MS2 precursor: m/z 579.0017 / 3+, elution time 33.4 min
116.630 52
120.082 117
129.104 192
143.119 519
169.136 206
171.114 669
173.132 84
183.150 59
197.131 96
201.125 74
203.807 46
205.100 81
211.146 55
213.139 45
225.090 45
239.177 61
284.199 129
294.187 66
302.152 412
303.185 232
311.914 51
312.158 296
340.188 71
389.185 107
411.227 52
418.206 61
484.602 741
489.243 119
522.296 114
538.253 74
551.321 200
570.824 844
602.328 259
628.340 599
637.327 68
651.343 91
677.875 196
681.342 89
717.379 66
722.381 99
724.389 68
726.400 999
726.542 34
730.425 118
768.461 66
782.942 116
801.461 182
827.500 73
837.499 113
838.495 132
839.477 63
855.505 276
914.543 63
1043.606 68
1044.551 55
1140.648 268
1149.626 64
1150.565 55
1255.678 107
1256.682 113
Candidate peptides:
- AVLPVDPELAKLADAGR (prob. 99%)
Modified residues: none; Mass error: +9.0 ppm; Backbone bonds with an ion: 12 of 16; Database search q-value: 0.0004; Protein: Iron-sulfur cluster carrier protein (SAMN02745219_03435, A0A1M6MHC4); Neutral mass: 1733.983 Da; Termini: one end was not made by the enzyme
Peaks accounted for: {"y4+": 418.21, "y5+": 489.24, "y6+": 602.33, "y7+": 730.43, "y8+": 801.46, "y9+": 914.54, "y10++": 522.30, "y11+": 1140.65, "y11++": 570.82, "y12+": 1255.68, "y12++": 628.34, "y13++": 677.88, "y14++": 726.40, "y14+++": 484.60, "y15++": 782.94, "b2+": 171.11, "b3+": 284.20, "a2+": 143.12, "PV-CO internal": 169.14, "LP-CO internal": 183.15, "PV internal": 197.13, "LP internal": 211.15, "PVD internal": 312.16, "PEL internal": 340.19, "PELA internal": 411.23, "PVDPE internal": 538.25, "PVDPEL internal": 651.34, "y12+ isotope": 1256.68}

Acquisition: Sample from Desulfofundulus sp. TPOSR. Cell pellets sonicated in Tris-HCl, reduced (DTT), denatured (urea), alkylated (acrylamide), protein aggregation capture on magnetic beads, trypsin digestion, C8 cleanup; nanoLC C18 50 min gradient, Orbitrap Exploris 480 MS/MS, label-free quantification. Sample details: strain: TPOSR (DSM 110707); genome: GCF_011393055.1; material: cells; treatment: methanol (20 mM) as electron donor; time: mid-exponential phase. The proteins underwent trypsin digestion. Setup: Orbitrap Exploris 480, HCD.